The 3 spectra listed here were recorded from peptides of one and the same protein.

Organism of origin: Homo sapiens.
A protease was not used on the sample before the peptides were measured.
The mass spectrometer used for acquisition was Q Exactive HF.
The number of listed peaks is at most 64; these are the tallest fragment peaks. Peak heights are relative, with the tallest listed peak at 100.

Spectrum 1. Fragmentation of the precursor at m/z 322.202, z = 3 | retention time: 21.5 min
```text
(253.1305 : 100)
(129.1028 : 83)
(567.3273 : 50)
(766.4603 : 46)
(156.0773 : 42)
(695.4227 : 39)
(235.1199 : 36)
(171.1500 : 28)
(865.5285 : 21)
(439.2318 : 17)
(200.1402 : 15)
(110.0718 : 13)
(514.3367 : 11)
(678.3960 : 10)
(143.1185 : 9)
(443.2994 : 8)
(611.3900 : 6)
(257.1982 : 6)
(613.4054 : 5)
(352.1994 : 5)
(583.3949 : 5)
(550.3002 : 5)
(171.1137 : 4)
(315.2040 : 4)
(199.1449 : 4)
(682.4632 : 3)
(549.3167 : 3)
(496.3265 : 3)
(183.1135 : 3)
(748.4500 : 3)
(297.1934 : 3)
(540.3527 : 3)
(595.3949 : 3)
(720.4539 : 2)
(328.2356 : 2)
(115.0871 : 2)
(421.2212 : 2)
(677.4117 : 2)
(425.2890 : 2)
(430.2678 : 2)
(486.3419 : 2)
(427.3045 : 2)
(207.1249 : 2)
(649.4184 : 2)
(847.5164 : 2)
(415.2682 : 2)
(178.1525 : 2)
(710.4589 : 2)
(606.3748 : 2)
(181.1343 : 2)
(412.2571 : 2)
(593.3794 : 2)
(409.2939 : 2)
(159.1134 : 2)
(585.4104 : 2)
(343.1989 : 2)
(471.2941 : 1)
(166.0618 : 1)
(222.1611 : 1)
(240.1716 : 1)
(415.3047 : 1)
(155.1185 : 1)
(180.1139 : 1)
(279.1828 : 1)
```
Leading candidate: VVAKKSVPH (secure, 99%)
Peak identities: 156.08 -> y1; 253.13 -> y2; 352.20 -> y3; 439.23 -> y4; 567.33 -> y5; 695.42 -> y6; 766.46 -> y7; 865.53 -> y8; 199.14 -> b2; 613.41 -> b6; 235.12 -> y2-18; 421.22 -> y4-18; 549.32 -> y5-18; 550.30 -> y5-17; 677.41 -> y6-18; 678.40 -> y6-17; 748.45 -> y7-18; 847.52 -> y8-18; 181.13 -> b2-18; 595.39 -> b6-18; 171.15 -> a2; 585.41 -> a6; 143.12 -> int VA-28; 171.11 -> int VA; 200.14 -> int AK; 257.20 -> int KK; 297.19 -> int KSV-18; 315.20 -> int KSV; 328.24 -> int AKK; 412.26 -> int KSVP; 415.27 -> int AKKS; 427.30 -> int VAKK; 443.30 -> int KKSV; 110.07 -> immonium H

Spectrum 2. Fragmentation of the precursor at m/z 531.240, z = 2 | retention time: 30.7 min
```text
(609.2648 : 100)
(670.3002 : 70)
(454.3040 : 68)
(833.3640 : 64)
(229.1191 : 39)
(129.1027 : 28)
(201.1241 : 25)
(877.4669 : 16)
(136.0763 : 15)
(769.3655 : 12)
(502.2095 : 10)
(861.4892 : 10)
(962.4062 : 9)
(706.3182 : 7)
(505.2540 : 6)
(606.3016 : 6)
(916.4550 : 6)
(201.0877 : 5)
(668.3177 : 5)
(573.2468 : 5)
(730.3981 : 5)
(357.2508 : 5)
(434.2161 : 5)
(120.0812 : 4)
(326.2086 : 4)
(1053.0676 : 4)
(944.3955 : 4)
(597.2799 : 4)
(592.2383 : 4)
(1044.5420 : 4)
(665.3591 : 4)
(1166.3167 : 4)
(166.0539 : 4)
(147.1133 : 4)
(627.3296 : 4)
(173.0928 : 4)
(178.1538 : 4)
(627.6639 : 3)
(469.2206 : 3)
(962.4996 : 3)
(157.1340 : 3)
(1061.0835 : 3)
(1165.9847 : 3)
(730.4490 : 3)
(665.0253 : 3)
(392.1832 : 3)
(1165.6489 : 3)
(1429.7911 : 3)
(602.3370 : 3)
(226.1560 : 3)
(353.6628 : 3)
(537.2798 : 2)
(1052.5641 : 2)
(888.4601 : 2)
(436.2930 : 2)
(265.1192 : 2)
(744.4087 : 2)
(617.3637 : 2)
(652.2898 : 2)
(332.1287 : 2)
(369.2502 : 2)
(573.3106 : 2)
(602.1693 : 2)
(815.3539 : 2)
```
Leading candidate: VEYPAHQAM(ox) (secure, 98%)
Peak identities: 166.05 -> y1; 502.21 -> y4; 573.25 -> y5; 670.30 -> y6; 833.36 -> y7; 962.41 -> y8; 229.12 -> b2; 392.18 -> b3; 173.09 -> y2-64; 606.30 -> y6-64; 769.37 -> y7-64; 944.40 -> y8-18; 201.12 -> a2; 434.22 -> int PAHQ; 469.22 -> int YPAH; 505.25 -> int PAHQA; 136.08 -> immonium Y
Probable second peptide in the scan: AEMLKENKV, charge 2, m/z 531.29; its peaks: 201.09 -> b2; 332.13 -> b3; 573.31 -> b5; 617.36 -> y5; 730.45 -> y6; 861.49 -> y7

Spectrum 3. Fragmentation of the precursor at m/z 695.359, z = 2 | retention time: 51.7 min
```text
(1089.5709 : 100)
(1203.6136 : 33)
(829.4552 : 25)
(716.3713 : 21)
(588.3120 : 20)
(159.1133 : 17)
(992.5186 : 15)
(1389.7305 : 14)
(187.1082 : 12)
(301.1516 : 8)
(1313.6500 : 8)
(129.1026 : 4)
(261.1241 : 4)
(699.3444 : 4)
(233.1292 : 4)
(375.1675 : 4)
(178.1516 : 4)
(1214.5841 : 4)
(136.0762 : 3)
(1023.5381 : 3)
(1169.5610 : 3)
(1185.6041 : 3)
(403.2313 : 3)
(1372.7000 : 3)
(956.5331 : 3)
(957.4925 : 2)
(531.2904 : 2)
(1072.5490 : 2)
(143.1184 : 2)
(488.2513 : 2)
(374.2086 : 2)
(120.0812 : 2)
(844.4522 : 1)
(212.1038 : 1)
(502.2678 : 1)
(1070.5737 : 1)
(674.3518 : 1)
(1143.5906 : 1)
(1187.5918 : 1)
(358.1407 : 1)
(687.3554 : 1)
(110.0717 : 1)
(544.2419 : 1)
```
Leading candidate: SVNPYLQGQRLD (secure, 99%)
Peak identities: 403.23 -> y3; 531.29 -> y4; 588.31 -> y5; 716.37 -> y6; 829.46 -> y7; 992.52 -> y8; 1089.57 -> y9; 1203.61 -> y10; 187.11 -> b2; 301.15 -> b3; 674.35 -> b6; 1143.59 -> b10; 699.34 -> y6-17; 488.25 -> y8-17(2+); 1072.55 -> y9-17; 1185.60 -> y10-18; 544.24 -> b5-17; 159.11 -> a2; 212.10 -> int NP; 233.13 -> int PY-28; 261.12 -> int PY; 374.21 -> int PYL; 375.17 -> int NPY; 502.27 -> int PYLQ; 136.08 -> immonium Y

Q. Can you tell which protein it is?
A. Neuroendocrine protein 7B2 (SCG5, P05408).

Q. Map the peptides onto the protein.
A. VEYPAHQAM (58-66), SVNPYLQGQRLD (182-193), VVAKKSVPH (195-203).

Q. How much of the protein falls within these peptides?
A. covered=30; length=212 residues; coverage=14%